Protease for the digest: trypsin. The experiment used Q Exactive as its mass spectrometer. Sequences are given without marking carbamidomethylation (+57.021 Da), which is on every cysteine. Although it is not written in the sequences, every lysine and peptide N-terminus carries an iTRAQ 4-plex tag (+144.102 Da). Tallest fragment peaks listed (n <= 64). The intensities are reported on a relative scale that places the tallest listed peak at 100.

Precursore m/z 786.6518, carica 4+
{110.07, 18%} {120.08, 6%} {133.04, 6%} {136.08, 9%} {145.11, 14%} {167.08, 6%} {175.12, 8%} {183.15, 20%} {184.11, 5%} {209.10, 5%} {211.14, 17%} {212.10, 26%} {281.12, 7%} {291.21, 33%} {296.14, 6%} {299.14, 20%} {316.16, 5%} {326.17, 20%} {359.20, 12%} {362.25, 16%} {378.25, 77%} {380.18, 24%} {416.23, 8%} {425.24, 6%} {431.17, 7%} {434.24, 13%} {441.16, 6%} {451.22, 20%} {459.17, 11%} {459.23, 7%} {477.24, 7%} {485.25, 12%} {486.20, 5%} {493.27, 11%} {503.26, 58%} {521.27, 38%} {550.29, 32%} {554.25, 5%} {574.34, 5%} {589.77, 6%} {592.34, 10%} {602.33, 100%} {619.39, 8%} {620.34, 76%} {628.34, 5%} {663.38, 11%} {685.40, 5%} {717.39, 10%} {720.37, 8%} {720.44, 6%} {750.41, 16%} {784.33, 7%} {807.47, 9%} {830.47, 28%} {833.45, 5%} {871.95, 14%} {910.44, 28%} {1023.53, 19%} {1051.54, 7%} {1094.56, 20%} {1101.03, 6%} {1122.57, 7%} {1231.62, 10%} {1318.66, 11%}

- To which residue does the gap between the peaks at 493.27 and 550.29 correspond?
  Gap of 57.02 observed, consistent with residue mass 57.02 for glycine (G).

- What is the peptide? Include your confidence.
  STTSVPLLPNSCPLDVSHAICSIGDSK - 0.99

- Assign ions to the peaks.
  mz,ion
110.07,Imm-H
133.04,Imm-C(cam)
145.11,whole tag
183.15,int. PL-28
184.11,int. PN-28
209.10,int. HA
211.14,int. PL
212.10,int. PN
281.12,int. PNS-18
291.21,y1
296.14,int. SHA
299.14,int. PNS
326.17,int. PLD
378.25,y2
416.23,b3-18
425.24,int. PLDV
434.24,b3
459.17,int. PNSC
486.20,int. CPLD
493.27,y3
503.26,b4-18
521.27,b4
550.29,y4
592.34,a5
602.33,b5-18
620.34,b5
663.38,y5
717.39,b6
750.41,y6
830.47,b7
871.95,y15^2
910.44,y7
1023.53,y8
1094.56,y9
1101.03,y19^2
1231.62,y10
1318.66,y11